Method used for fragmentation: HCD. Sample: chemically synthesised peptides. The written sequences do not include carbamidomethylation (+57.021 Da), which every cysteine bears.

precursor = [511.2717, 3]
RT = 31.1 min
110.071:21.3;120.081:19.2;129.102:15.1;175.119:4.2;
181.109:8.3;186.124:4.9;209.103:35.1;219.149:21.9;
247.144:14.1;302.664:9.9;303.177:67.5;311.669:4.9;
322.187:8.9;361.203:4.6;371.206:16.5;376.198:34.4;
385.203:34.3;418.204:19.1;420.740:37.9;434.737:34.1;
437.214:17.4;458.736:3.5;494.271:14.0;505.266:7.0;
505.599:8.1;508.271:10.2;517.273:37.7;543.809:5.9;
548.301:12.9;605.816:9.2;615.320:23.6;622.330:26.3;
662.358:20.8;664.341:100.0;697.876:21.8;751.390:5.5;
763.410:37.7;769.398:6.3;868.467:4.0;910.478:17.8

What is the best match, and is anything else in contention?
HAIDGKFVFVDQR, probability 0.99

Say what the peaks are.
Imm-H at 110.071, Imm-F at 120.081, y1 at 175.119, a2 at 181.109, int. GK at 186.124, b2 at 209.103, int. FV-CO at 219.149, int. FV at 247.144, b6-H2O++ at 302.664, y2 at 303.177, b6++ at 311.669, b3 at 322.187, b7-H2O++ at 376.198, b7++ at 385.203, y3 at 418.204, b8++ at 434.737, b4 at 437.214, precursor-H2O+++ at 505.266, precursor-NH3+++ at 505.599, b9++ at 508.271, y4 at 517.273, y9++ at 548.301, y10++ at 605.816, b11++ at 615.320, b6 at 622.330, y11++ at 662.358, y5 at 664.341, y12++ at 697.876, b7-H2O at 751.390, y6 at 763.410, b7 at 769.398, b8 at 868.467, y7 at 910.478

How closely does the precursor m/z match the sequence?
With a calculated m/z of 511.2720, the error comes to -0.7 ppm.